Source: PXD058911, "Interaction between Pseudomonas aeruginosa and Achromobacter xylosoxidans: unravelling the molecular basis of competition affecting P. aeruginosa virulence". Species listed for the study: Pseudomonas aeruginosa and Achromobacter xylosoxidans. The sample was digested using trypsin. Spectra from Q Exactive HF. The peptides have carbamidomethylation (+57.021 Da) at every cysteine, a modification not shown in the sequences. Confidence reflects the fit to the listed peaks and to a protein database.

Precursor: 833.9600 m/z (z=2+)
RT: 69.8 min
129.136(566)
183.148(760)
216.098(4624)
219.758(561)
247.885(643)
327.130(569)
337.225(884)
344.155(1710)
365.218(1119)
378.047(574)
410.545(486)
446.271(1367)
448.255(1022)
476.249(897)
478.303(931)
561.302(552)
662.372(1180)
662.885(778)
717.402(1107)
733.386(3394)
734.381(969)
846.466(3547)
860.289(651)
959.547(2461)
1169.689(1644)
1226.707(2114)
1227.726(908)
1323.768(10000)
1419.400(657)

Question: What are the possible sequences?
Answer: SQQPGPILLATDLSAR
Posterior probability: 99%

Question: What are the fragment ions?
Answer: 1323.77 [y13] | 216.10 [b2] | 846.47 [y8] | 733.39 [y7] | 959.55 [y9] | 1226.71 [y12] | 344.16 [b3] | 1169.69 [y11] | 446.27 [y4] | 365.22 [int. PGPI] | 717.40 [y14-H2O^2+] | 478.30 [int. PGPIL] | 327.13 [b3-NH3] | 561.30 [y5]